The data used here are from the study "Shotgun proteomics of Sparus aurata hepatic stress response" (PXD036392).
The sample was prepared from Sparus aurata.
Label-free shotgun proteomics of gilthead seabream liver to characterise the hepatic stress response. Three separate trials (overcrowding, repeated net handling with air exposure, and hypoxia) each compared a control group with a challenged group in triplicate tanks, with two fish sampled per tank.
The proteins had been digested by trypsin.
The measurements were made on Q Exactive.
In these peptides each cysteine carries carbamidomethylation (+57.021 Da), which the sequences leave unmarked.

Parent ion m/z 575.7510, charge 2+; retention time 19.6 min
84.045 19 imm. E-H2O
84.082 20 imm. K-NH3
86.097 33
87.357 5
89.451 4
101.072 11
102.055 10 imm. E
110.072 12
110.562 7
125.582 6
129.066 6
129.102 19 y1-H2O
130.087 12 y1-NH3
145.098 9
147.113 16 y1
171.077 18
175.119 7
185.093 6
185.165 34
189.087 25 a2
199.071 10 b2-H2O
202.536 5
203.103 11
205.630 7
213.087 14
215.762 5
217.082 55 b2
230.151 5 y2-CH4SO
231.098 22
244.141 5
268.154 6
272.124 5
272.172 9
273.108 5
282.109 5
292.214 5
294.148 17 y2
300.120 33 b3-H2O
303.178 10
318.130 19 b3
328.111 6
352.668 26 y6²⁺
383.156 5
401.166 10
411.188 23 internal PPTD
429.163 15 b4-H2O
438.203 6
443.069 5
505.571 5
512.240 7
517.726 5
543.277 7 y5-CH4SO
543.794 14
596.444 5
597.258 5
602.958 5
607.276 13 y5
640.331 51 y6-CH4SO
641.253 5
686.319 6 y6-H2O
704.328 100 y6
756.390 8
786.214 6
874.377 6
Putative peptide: TDTEPPTDM[+15.9949]K (secure, 99%)
Elemental formula: C46H75N11O21S
Monoisotopic mass: 1149.4860 Da
Bonds covered: 6 of 9
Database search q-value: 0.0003
Neutral mass: 1149.487 Da